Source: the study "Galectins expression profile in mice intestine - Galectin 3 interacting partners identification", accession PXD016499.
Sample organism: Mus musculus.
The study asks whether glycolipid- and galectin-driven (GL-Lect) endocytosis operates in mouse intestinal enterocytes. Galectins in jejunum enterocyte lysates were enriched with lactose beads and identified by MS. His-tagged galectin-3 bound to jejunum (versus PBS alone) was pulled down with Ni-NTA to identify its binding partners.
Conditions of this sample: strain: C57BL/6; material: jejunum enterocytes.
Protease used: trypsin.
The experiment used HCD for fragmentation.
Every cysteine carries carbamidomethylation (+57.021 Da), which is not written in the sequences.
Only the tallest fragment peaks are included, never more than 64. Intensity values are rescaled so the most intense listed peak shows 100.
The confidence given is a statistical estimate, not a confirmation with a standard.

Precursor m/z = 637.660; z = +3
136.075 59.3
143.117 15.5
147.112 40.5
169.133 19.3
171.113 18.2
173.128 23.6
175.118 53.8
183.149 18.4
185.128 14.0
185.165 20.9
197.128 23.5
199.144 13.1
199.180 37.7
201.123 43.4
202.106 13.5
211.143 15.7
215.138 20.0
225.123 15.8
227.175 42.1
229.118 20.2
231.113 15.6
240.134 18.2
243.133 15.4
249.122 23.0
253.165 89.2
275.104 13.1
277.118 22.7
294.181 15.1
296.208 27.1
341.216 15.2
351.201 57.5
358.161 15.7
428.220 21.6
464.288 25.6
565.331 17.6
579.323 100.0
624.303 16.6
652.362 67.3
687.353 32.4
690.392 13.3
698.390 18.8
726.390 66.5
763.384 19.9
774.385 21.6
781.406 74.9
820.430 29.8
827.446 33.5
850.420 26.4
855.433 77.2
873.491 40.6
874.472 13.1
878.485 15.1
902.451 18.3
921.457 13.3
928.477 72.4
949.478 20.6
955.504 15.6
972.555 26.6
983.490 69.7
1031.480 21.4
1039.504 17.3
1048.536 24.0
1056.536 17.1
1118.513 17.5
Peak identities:
y1 147.112
y2 294.181
y3 351.201
y4 464.288
y5 565.331
y6 652.362
y7 781.406
y8 928.477
y9 1056.536
b2 296.208
b5 579.323
b6 726.390
b7 855.433
b7 2+ 428.220
b8 983.490
y9-NH3 1039.504
internal-IG-CO 143.117
internal-IG 171.113
internal-TI-H2O 197.128
internal-TI 215.138
internal-EF-CO 249.122
internal-EF 277.118
Sequence: (+26)-IRPGEFEQFESTIGFK (85%)
Intensity explained: 46% | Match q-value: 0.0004 | Measured neutral mass: 1909.958 Da | Order not shown by the fragments: I1-R2, P3-E5